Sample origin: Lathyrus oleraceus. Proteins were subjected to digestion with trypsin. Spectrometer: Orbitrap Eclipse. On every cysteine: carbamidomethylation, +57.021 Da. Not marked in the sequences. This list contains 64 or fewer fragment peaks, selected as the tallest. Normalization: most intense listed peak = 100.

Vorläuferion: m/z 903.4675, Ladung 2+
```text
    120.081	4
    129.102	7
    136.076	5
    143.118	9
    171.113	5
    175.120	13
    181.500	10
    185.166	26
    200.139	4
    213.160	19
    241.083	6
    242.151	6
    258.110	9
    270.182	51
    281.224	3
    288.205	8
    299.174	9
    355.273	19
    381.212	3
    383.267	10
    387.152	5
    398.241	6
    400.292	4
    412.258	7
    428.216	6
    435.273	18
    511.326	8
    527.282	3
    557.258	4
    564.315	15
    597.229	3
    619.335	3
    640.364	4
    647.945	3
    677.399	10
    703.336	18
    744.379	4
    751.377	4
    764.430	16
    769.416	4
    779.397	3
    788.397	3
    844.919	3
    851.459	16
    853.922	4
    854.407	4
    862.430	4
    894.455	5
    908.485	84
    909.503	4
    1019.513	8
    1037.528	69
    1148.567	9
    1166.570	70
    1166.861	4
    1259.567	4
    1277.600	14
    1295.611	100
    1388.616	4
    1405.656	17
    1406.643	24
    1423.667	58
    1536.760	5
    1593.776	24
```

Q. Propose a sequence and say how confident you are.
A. VLGLQEEEGSSLEFLR, near certain

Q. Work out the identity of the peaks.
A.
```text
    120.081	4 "immonium F"
    129.102	7 "unknown"
    136.076	5 "unknown"
    143.118	9 "internal LG-CO"
    171.113	5 "internal LG"
    175.120	13 "y1"
    181.500	10 "unknown"
    185.166	26 "a2"
    200.139	4 "unknown"
    213.160	19 "b2"
    241.083	6 "unknown"
    242.151	6 "internal LQ"
    258.110	9 "internal QE"
    270.182	51 "b3"
    281.224	3 "unknown"
    288.205	8 "y2"
    299.174	9 "internal GLQ"
    355.273	19 "a4"
    381.212	3 "unknown"
    383.267	10 "b4"
    387.152	5 "internal QEE"
    398.241	6 "unknown"
    400.292	4 "unknown"
    412.258	7 "internal LGLQ"
    428.216	6 "internal GLQE"
    435.273	18 "y3"
    511.326	8 "b5"
    527.282	3 "unknown"
    557.258	4 "unknown"
    564.315	15 "y4"
    597.229	3 "unknown"
    619.335	3 "unknown"
    640.364	4 "b6"
    647.945	3 "unknown"
    677.399	10 "y5"
    703.336	18 "y12-H2O²⁺"
    744.379	4 "unknown"
    751.377	4 "unknown"
    764.430	16 "y6"
    769.416	4 "b7"
    779.397	3 "unknown"
    788.397	3 "y14-H2O²⁺"
    844.919	3 "y15-H2O²⁺"
    851.459	16 "y7"
    853.922	4 "unknown"
    854.407	4 "unknown"
    862.430	4 "unknown"
    894.455	5 "precursor-H2O²⁺"
    908.485	84 "y8"
    909.503	4 "unknown"
    1019.513	8 "y9-H2O"
    1037.528	69 "y9"
    1148.567	9 "y10-H2O"
    1166.570	70 "y10"
    1166.861	4 "unknown"
    1259.567	4 "unknown"
    1277.600	14 "y11-H2O"
    1295.611	100 "y11"
    1388.616	4 "unknown"
    1405.656	17 "y12-H2O"
    1406.643	24 "y12-NH3"
    1423.667	58 "y12"
    1536.760	5 "y13"
    1593.776	24 "y14"
```

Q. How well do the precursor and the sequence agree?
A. m/z calculated: 903.4676. Resulting error: -0.1 ppm.

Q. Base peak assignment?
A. m/z: 1295.611 | Ion: y11 | Description: the last 11 residues (EEEGSSLEFLR), charge 1+

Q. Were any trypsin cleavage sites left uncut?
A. None were missed.

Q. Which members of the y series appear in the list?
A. y1, y2, y3, y4, y5, y6, y7, y8, y9, y10, y11, y12, y13 and y14.